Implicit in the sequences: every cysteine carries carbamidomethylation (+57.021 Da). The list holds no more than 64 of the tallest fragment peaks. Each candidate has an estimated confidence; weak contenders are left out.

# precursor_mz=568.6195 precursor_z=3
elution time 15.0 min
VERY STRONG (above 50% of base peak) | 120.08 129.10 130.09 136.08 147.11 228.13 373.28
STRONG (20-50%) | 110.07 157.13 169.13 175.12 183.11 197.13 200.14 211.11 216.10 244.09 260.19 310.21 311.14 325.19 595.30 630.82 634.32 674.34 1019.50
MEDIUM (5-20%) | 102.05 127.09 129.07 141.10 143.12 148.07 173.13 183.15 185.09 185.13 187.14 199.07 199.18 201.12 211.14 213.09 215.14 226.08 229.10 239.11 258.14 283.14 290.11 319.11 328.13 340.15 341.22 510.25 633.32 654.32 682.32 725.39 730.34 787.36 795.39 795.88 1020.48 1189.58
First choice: LNESAGLSHLCS(fo)FIK
Est. probability: 0.75
Alternatives: LNESAGLS(fo)HLCSFIK (0.10)
From protein: Probable cycloartenol-C-24-methyltransferase 1 (smt1, Q54I98) | Organism: Dictyostelium discoideum | Precursor neutral mass: 1702.837 Da
Labelled peaks for the leading candidate:
  102.05 immonium E
  110.07 immonium H
  120.08 immonium F
  129.07 int(AG)
  129.10 y1-H2O
  130.09 y1-NH3
  147.11 y1
  173.13 int(LS-CO)
  183.11 int(LS-H2O)
  200.14 a2
  201.12 int(LS)
  211.11 b2-NH3
  216.10 int(SAG)
  226.08 int(NE-H2O)
  228.13 b2
  244.09 int(NE)
  258.14 int(GLS)
  260.19 y2
  340.15 b3-NH3
  510.25 y8++
  595.30 y10++
  630.82 y11++
  674.34 y12++
  682.32 y5
  730.34 y13-NH3++
  787.36 y14-NH3++
  795.88 y14++
  1019.50 y8
  1189.58 y10

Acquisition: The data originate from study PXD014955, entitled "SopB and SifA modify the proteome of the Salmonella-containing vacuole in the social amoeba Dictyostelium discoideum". The study's record names Dictyostelium discoideum and Salmonella enterica subsp. enterica serovar Typhimurium str. 14028S. Sample details: fraction: gel slice 6. Protease used: trypsin. Fragmentation was carried out by HCD, with Q Exactive as the instrument.